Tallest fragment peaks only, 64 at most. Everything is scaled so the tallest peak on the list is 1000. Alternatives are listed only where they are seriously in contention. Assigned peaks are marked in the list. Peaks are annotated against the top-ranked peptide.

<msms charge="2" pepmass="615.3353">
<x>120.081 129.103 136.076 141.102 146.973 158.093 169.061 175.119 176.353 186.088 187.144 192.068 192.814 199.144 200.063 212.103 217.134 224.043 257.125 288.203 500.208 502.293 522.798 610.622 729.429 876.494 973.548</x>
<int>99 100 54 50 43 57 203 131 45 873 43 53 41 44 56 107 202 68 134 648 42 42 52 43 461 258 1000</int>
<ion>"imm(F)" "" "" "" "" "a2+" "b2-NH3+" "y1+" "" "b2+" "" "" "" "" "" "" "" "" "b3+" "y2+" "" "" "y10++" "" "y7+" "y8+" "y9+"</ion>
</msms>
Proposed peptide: GQAPFGGLVDIR
Confidence: 0.99
Modifications: none; Monoisotopic mass: 1228.6564 Da; Matched intensity: 79%; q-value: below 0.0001; Source protein: Putative endonuclease MutS2 (mutSB, P94545); Position in protein: 61-72; Neutral mass: 1228.656 Da

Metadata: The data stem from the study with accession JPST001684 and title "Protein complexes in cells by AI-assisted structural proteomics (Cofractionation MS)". Biological source: Bacillus subtilis subsp. subtilis str. 168. Conditions of this sample: strain: 168. The protein sample was treated with trypsin for digestion. Measurements were performed with Q Exactive as the instrument.